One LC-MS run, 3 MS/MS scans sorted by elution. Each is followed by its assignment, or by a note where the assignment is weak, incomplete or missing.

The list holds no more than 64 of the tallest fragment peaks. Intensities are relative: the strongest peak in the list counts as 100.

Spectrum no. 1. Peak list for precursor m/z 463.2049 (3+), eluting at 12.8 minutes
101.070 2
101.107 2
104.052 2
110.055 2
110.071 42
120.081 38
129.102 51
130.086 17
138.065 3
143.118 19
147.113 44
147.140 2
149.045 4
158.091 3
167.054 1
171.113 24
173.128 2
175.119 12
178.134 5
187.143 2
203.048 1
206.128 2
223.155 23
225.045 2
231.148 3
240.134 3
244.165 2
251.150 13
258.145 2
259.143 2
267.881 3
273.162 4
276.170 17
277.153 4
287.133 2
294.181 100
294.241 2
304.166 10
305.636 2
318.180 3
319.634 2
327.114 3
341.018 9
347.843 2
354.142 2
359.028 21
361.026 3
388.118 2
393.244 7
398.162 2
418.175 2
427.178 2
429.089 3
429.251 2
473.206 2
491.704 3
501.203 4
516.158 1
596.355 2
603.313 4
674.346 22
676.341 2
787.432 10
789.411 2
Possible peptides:
1. M[Oxidation]E[Dehydrated]ELHSQEMQK - toss-up, 40%
2. M[Oxidation]EE[Dehydrated]LHSQEMQK - toss-up, 40%
The peaks do not settle the modification site.
Species: Mus musculus
Ion assignments, assuming the first: 147.11: y1; 388.12: b3; 501.20: b4; 319.63: b5²⁺; 427.18: b7²⁺; 491.70: b8²⁺; 129.10: y1-H2O; 130.09: y1-NH3; 258.15: y2-NH3; 354.14: b6-H2O²⁺; 418.18: b7-H2O²⁺; 473.21: a4; 101.07: imm. Q; 101.11: imm. K; 104.05: imm. M; 110.07: imm. H

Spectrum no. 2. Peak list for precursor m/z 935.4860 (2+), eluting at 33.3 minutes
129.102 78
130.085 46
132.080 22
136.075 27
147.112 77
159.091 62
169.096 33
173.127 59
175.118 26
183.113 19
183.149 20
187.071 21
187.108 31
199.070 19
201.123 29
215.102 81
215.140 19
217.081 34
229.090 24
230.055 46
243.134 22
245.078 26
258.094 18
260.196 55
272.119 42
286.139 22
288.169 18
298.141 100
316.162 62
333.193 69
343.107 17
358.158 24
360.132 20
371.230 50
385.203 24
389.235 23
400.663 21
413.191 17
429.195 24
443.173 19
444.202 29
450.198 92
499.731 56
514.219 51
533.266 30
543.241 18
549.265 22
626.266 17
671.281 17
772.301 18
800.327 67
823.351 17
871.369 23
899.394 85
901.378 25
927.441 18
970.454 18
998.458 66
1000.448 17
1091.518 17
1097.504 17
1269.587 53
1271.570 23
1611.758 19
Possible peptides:
1. M[Oxidation]QVNAE[Dehydrated]EVVVGDLVEIK - toss-up, 50%
2. M[Oxidation]QVNAEE[Dehydrated]VVVGDLVEIK - long shot, 20%
The peaks do not settle the modification site.
Ion assignments, assuming the first: 147.11: y1; 260.20: y2; 389.24: y3; 671.28: b6; 800.33: b7; 899.39: b8; 998.46: b9; 1269.59: b12; 129.10: y1-H2O; 130.09: y1-NH3; 371.23: y3-H2O; 258.09: b2-H2O; 286.14: GDL internal

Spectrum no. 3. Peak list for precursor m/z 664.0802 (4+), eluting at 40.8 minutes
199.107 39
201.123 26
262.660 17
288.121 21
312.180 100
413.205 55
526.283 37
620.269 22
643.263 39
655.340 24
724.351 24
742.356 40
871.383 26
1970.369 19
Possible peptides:
1. [Delta:H(2)C(2)]-TAVDLESLASQLTADLQEVSEDHR - toss-up, 40%
Ion assignments: 312.18: y2; 871.38: y7; 199.11: b2; 413.21: b4; 526.28: b5; 655.34: b6; 742.36: b7; 724.35: b7-H2O; 201.12: SL internal; 288.12: TAD internal

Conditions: The sample was prepared from Mus musculus. Experimental condition: strain: C57BL/6J; material: retina; extract: global proteome (no glycan enrichment). Peptides were generated by digestion with trypsin. Fragment spectra were generated by HCD and measured on LTQ Orbitrap Velos.